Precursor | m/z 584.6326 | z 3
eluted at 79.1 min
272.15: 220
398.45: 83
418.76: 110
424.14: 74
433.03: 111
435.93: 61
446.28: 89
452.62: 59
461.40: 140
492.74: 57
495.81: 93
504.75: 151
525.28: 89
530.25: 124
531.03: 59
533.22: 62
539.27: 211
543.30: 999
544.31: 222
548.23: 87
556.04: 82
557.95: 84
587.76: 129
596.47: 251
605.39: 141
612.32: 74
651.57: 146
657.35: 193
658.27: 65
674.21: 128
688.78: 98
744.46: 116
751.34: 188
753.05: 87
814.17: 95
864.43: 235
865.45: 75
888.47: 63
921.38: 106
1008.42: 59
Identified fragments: {"y5++": 272.15, "y9-H2O++": 435.93, "y4": 446.28, "b8++": 461.40, "b9-H2O++": 495.81, "b9++": 504.75, "y5-H2O": 525.28, "b4": 533.22, "b10-H2O++": 539.27, "y5": 543.30, "y5 M+1": 544.31, "b10++": 548.23, "b11-H2O++": 596.47, "b11++": 605.39, "y6": 657.35, "y6 M+1": 658.27, "y7": 744.46, "b6": 751.34, "y14-H2O++": 753.05, "b7": 864.43, "b7 M+1": 865.45, "y9": 888.47, "b8": 921.38, "b9": 1008.42}
Candidate sequences:
  DNFRFALGSSNPSALR - 0.99
Theoretical neutral mass: 1750.8751 Da
Protein: Cell division cycle protein 48 (cdc48, Q9P3A7)
Location: 470-485
Observed mass: 1750.876 Da
Order not shown by the fragments: D1-R4, F5-A6, S13-R16

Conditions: The analysed material came from Schizosaccharomyces pombe OY26. Protease for the digest: Asp-N. Acquisition: CID on LTQ Orbitrap Elite. Fragment tolerance: 0.5 m/z.